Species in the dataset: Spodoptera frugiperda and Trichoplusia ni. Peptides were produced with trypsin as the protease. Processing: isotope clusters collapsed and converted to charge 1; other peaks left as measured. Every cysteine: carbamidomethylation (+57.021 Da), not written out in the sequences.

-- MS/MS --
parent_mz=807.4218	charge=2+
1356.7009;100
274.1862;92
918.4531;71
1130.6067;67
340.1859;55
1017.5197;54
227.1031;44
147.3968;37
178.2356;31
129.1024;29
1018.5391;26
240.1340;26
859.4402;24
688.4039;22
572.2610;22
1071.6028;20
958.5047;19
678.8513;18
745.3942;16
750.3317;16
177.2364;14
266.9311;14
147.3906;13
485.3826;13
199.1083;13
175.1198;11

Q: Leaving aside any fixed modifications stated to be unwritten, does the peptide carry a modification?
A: Yes, it has deamidation on N7.

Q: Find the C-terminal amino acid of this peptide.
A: Arginine, R.

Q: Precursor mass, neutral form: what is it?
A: The value is 1612.829 Da, the product of (m/z − 1.00728) and 2.

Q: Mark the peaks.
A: y12 (1356.7009) | y2 (274.1862) | y8 (918.4531) | y10 (1130.6067) | int. PEL (340.1859) | y9 (1017.5197) | int. PE (227.1031) | b2-H2O (240.1340) | y6 (688.4039) | y12 2+ (678.8513) | int. PE-CO (199.1083) | y1 (175.1198)

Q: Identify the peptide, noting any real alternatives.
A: EKPELVN(+0.98)DSVIDVR
Confidence in the match: 95%
Other possibilities: none